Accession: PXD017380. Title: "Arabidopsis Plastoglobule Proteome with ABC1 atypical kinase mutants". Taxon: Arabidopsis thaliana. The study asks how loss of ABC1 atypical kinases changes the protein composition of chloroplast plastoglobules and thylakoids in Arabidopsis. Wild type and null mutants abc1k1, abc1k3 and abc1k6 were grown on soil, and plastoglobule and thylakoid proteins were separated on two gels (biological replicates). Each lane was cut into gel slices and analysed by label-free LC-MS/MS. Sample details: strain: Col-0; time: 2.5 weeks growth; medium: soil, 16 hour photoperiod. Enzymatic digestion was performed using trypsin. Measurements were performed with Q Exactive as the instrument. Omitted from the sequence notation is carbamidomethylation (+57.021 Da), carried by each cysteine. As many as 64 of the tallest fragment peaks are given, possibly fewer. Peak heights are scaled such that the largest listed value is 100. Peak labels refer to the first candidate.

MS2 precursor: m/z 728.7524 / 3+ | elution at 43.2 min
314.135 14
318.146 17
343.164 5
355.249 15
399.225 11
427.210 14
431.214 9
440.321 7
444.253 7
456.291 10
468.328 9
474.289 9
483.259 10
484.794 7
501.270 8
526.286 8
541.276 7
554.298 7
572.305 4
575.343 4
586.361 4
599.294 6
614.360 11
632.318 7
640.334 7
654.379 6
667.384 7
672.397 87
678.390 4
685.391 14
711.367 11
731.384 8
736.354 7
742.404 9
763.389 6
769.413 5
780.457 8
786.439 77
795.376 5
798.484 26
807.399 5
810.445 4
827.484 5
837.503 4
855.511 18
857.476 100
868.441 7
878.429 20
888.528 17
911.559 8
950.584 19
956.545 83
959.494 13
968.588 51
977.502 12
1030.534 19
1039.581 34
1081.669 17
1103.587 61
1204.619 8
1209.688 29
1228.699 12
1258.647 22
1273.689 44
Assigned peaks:
314.135 PTD internal
474.289 y4
575.343 y5
654.379 y6-H2O
672.397 y6
769.413 y7-NH3
780.457 b9-H2O
786.439 y7
798.484 b9
857.476 y8
911.559 b10
956.545 y9
968.588 b11
1039.581 y10-CH4SO
1081.669 b12
1103.587 y10
1209.688 y12-CH4SO
1228.699 b13
1273.689 y12
ID: ILAGLTTGALGIM(+15.99)VANPTDLVK
Estimated probability: 0.90
Molecular formula: C97H170N24O30S
Calculated mass: 2183.2235 Da
Explained intensity: 61%
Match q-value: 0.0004
Protein: Mitochondrial uncoupling protein 1 (PUMP1, O81845)
Species: Arabidopsis thaliana
Measured neutral mass: 2183.235 Da
Stretches of unproven order: I1-A9, D19-K22
Looks chimeric with: VVDLADIVANNWK [z=2] - y5 632.318, y6 731.384, y8 959.494, y9 1030.534, y11 1258.647